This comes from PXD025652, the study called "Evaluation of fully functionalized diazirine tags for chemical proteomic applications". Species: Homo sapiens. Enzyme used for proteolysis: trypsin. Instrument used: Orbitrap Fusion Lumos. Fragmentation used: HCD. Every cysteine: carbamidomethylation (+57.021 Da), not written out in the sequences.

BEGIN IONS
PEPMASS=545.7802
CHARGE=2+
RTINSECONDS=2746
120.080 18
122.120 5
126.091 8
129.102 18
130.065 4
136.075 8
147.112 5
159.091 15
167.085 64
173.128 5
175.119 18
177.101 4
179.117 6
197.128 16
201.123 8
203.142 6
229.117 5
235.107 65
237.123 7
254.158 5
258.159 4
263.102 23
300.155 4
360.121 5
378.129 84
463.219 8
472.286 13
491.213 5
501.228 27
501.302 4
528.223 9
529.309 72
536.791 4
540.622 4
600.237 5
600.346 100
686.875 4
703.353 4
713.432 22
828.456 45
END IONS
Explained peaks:
| m/z | ion |
|---|---|
| 175.119 | y1 |
| 472.286 | y4 |
| 529.309 | y5 |
| 600.346 | y6 |
| 713.432 | y7 |
| 828.456 | y8 |
| 263.102 | b2 |
| 378.129 | b3 |
| 491.213 | b4 |
| 360.121 | b3-H2O |
| 235.107 | a2 |
| 463.219 | a4 |
| 173.128 | SI-CO internal |
| 201.123 | SI internal |
| 229.117 | DI internal |
| 300.155 | DIA internal |
| 120.080 | F immonium |
Assignment: DFDIAGPSIR, 0.99
PTMs: none; Molecular formula: C48H75N13O16; Explained intensity: 68%; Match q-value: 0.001; Taxon: Homo sapiens; Measured neutral mass: 1089.546 Da